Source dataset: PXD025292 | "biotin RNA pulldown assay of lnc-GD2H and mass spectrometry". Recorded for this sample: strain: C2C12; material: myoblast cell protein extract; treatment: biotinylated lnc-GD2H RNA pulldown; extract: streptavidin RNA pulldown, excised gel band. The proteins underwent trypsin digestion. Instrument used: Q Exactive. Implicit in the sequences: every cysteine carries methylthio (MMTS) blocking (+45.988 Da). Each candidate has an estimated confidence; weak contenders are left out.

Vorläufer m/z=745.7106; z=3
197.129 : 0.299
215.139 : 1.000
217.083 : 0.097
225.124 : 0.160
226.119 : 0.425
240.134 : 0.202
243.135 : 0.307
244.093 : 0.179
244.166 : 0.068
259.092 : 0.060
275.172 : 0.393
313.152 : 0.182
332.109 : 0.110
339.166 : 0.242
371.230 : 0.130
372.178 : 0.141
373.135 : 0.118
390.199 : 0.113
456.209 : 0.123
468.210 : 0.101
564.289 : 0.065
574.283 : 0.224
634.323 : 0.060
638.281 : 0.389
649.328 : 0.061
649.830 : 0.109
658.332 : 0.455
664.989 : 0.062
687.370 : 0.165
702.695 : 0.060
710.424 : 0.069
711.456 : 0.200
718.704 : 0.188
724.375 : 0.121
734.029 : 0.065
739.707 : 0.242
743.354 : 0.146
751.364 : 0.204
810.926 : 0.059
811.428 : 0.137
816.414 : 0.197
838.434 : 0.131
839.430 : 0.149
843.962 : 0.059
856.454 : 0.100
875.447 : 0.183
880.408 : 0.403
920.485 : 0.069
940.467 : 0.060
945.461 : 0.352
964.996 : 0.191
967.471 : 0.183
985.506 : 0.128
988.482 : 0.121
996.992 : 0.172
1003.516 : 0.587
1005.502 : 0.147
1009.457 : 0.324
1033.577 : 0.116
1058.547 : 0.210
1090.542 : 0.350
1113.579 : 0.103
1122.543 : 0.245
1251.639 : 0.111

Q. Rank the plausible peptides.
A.
- ELNEEKLEKLEEITM[Oxidation]DGAK | very high

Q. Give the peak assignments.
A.
y3: 275.17
y4: 390.20
y6: 638.28
y7: 751.36
y8: 880.41
y9: 1009.46
y10: 1122.54
y14^2+: 810.93
y15^2+: 875.45
y17^2+: 996.99
y18^3+: 702.70
b2: 243.14
b6: 743.35
b6^2+: 372.18
b7: 856.45
b9: 1113.58
y6-CH4SO: 574.28
y7-CH4SO: 687.37
y8-CH4SO: 816.41
y17-CH4SO^2+: 965.00
y17-NH3^2+: 988.48
b2-H2O: 225.12
b3-H2O: 339.17
b4-H2O: 468.21
b7-H2O: 838.43
b8-H2O: 967.47
a2: 215.14
prec-CH4SO^3+: 724.38
prec-H2O^3+: 739.71
internal NE: 244.09
internal EE: 259.09
internal EKL: 371.23
internal NEE: 373.14